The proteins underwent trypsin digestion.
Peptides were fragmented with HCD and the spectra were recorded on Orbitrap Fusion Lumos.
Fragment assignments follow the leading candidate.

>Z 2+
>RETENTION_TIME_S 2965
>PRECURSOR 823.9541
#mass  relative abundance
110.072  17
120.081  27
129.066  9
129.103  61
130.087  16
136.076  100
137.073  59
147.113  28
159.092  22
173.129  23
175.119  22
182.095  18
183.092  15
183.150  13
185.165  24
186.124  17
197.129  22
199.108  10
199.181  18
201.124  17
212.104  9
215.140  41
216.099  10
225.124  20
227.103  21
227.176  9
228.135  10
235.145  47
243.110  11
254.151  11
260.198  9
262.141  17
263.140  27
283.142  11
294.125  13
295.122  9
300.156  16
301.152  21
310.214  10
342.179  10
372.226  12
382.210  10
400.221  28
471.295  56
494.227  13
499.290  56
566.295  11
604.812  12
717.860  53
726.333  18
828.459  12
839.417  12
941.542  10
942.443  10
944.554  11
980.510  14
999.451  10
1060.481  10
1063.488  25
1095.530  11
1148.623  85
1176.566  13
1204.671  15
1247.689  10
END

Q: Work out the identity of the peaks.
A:
| m/z | ion |
|---|---|
| 147.11 | y1 +K |
| 262.14 | y2 +D |
| 726.33 | y6 |
| 839.42 | y7 +I |
| 1148.62 | y10 +PVI |
| 1247.69 | y11 +V |
| 186.12 | b2 +KG |
| 301.15 | b3 +D |
| 400.22 | b4 +V |
| 499.29 | b5 +V |
| 129.10 | y1-H2O |
| 130.09 | y1-NH3 |
| 283.14 | b3-H2O |
| 382.21 | b4-H2O |
| 372.23 | a4 |
| 471.30 | a5 |
| 310.21 | internal PVI |
| 136.08 | imm(Y) |

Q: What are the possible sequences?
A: KGDVVPVIITAYEDK
Assignment confidence: 0.99

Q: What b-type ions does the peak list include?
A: b2, b3, b4 and b5.

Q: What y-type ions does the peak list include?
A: y1, y2, y6, y7, y10 and y11.

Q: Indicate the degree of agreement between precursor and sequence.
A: Calculated m/z: 823.9536; error: +0.6 ppm.

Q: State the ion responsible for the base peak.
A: The signal at m/z 136.076 corresponds to imm(Y), namely the immonium ion of tyrosine.